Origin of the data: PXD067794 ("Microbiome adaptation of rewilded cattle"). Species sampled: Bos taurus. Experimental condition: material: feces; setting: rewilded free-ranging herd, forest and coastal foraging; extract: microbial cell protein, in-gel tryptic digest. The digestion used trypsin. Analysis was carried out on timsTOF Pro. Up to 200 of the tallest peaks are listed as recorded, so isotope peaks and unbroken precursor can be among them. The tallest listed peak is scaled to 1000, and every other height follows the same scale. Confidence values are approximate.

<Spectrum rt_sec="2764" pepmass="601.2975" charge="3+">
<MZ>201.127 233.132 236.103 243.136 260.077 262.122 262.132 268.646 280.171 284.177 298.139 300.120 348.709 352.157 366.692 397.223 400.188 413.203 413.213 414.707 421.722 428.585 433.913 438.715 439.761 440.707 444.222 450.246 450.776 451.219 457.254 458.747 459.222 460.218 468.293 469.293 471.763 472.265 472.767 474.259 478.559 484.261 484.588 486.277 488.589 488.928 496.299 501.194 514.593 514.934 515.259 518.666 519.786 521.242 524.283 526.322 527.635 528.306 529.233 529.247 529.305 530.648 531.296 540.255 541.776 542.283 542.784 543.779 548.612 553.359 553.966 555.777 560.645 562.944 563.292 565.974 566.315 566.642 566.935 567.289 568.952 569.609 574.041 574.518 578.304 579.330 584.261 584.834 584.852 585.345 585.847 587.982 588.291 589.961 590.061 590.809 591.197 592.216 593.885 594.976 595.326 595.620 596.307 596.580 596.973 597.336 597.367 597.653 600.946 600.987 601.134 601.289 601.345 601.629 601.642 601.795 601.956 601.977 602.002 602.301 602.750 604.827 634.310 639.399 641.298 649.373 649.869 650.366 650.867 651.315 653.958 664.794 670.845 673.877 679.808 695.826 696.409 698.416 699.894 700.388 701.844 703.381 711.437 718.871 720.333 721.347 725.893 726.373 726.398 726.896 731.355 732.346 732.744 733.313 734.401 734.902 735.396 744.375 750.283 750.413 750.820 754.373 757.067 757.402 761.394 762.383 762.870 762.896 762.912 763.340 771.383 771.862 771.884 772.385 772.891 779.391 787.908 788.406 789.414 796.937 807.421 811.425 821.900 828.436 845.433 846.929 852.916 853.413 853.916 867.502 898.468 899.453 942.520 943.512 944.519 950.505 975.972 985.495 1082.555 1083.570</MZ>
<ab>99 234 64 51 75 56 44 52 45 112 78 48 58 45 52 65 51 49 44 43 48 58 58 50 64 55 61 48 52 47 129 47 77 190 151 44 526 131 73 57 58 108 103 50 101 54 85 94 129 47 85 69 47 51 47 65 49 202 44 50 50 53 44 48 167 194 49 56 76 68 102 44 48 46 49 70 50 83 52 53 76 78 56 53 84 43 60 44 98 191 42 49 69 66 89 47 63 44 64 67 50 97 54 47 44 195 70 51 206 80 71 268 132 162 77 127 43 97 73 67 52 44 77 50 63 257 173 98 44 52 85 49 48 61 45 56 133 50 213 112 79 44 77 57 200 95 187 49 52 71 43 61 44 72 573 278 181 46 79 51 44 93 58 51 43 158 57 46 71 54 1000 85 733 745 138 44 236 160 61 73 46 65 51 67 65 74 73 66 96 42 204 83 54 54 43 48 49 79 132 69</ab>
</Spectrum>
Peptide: PYPTFNPSSDVEALHK
Confidence: 0.99
Modified residues: none; Molecular formula: C82H120N20O26; Mass error: +1.3 ppm; Specificity: one end was not made by the enzyme; Residues the ladder does not order: P3-T4, F5-N6, A13-L14, H15-K16
Peak identities:
* 284.177 = y2+
* 468.293 = y4+
* 597.336 = y5+
* 696.409 = y6+
* 348.709 = y6++
* 811.425 = y7+
* 898.468 = y8+
* 985.495 = y9+
* 1082.555 = y10+
* 541.776 = y10++
* 771.383 = y14++
* 514.593 = y14+++
* 852.916 = y15++
* 459.222 = b4+
* 720.333 = b6+
* 579.330 = y5-H2O+
* 762.383 = y14-H2O++
* 762.870 = y14-NH3++
* 588.291 = b5-H2O+
* 233.132 = a2+
* 595.620 = precursor-NH3+++
* 460.218 = internal PTFN
* 469.293 = y4+ iso1
* 771.884 = y14++ iso1
* 772.385 = y14++ iso2
* 772.891 = y14++ iso3
* 853.413 = y15++ iso1
* 853.916 = y15++ iso2